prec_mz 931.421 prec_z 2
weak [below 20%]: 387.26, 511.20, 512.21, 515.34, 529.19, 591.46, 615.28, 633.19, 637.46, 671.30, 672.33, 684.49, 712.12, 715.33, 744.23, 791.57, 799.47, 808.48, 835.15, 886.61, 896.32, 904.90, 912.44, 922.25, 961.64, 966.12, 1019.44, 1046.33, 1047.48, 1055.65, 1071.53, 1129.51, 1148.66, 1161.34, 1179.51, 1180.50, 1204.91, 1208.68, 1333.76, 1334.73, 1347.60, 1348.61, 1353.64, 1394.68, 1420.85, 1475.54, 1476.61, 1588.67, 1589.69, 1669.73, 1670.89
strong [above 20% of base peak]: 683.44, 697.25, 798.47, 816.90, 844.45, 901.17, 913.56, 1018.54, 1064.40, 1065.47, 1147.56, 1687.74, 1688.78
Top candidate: [Formyl]-SNPDSWEGYDPAQLVR [strong, 85%]
Modifications: formylation on the N-terminus | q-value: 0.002 | Order not fixed by the main ion series: S1-N2, P3-S5, P11-A12
Assignments: 387.26 y3; 511.20 b5-H2O; 512.21 b5-NH3; 515.34 y4; 529.19 b5; 683.44 y6; 684.49 y6 iso1; 697.25 b6-H2O; 715.33 b6; 798.47 y7; 799.47 y7 iso1; 816.90 y14(2+); 844.45 b7; 901.17 b8; 922.25 precursor-H2O(2+); 961.64 y8; 1018.54 y9; 1019.44 y9 iso1; 1046.33 b9-H2O; 1064.40 b9; 1065.47 b9 iso1; 1129.51 y10-H2O; 1147.56 y10; 1148.66 y10 iso1; 1161.34 b10-H2O; 1179.51 b10; 1180.50 b10 iso1; 1333.76 y11; 1334.73 y11 iso1; 1347.60 b12; 1348.61 b12 iso1; 1475.54 b13; 1476.61 b13 iso1; 1588.67 b14; 1589.69 b14 iso1; 1669.73 b15-H2O; 1687.74 b15; 1688.78 b15 iso1

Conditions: Organism of origin: Arabidopsis thaliana. Peptides were produced with trypsin as the protease. Spectra from LTQ Orbitrap Velos. MS2 resolution: low (0.5 m/z tolerance).